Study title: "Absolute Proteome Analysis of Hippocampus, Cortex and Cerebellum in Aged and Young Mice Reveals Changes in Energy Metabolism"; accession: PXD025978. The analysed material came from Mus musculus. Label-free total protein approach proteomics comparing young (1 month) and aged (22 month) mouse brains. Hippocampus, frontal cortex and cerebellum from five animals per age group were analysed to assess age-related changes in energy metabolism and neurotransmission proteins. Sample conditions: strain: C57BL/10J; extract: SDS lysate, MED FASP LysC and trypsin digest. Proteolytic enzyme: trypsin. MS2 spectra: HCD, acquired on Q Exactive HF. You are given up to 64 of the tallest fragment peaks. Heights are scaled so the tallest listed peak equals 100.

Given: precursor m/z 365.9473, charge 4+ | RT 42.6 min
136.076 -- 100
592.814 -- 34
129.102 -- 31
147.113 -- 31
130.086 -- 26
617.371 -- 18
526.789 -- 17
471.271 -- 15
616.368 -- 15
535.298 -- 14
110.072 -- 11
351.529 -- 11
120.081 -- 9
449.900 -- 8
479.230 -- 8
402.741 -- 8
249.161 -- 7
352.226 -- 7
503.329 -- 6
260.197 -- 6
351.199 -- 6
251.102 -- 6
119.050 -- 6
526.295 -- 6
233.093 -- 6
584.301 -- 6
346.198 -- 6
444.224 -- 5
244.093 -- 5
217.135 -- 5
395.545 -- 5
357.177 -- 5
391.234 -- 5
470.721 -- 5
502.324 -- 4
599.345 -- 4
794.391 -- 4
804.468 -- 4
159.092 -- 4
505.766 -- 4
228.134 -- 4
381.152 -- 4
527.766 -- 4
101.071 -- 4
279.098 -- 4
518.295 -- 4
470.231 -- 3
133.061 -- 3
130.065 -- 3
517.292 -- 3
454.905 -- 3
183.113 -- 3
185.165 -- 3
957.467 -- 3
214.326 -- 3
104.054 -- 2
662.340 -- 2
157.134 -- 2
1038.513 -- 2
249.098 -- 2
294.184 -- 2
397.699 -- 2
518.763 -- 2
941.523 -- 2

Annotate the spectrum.
136.076 [immonium Y] | 592.814 [y(10)^2+] | 129.102 [y(1)-H2O] | 147.113 [y(1)] | 130.086 [y(1)-NH3] | 526.789 [y(9)-NH3^2+] | 471.271 [y(8)^2+] | 535.298 [y(9)^2+] | 110.072 [immonium H] | 120.081 [immonium F] | 449.900 [y(11)^3+] | 402.741 [y(7)^2+] | 249.161 [a(2)] | 251.102 [YD-CO internal] | 526.295 [y(9)-H2O^2+] | 584.301 [b(10)^2+] | 346.198 [y(6)^2+] | 244.093 [DQ internal] | 395.545 [y(10)^3+] | 391.234 [y(3)] | 804.468 [y(7)] | 381.152 [DQH internal] | 101.071 [immonium Q] | 279.098 [YD internal] | 294.184 [y(2)]

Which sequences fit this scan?
LYDQHIRGSPFK
How sure: 0.99

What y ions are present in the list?
y1, y2, y3, y6, y7, y8, y9, y10 and y11.

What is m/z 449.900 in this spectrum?
That's y(11)^3+ at m/z 449.900, in other words the last 11 residues (YDQHIRGSPFK), charge 3+.